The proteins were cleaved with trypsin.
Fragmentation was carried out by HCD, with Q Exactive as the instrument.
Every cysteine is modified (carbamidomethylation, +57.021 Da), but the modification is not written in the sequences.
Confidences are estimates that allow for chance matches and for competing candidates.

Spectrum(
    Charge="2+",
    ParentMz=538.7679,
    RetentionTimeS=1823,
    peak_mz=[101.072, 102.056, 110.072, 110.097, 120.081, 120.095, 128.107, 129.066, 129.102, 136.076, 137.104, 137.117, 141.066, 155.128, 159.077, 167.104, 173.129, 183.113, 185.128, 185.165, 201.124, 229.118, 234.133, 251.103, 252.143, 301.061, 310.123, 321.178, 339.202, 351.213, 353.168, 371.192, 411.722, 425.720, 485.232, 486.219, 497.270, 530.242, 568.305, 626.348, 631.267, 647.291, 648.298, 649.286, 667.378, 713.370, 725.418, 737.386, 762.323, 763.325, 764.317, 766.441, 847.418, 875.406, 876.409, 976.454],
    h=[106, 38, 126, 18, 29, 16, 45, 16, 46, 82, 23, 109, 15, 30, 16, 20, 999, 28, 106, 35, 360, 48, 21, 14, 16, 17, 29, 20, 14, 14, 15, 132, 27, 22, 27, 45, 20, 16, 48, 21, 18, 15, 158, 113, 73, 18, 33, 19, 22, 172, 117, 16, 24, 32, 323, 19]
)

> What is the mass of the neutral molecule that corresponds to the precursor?
By the relation M = (m/z − 1.00728) × 2, M is 1075.521 Da.

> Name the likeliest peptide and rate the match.
TVIDYNGER(+10) - firm

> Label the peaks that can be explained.
102.056: immonium E, 136.076: immonium Y, 173.129: a2, 183.113: b2-H2O, 185.128: y1, 201.124: b2, 229.118: ID internal, 371.192: y3, 485.232: y4, 631.267: y5-NH3, 648.298: y5, 763.325: y6, 876.409: y7

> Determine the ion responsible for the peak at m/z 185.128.
It is y1 at m/z 185.128: the last residue (R), charge 1+.

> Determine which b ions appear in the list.
b2.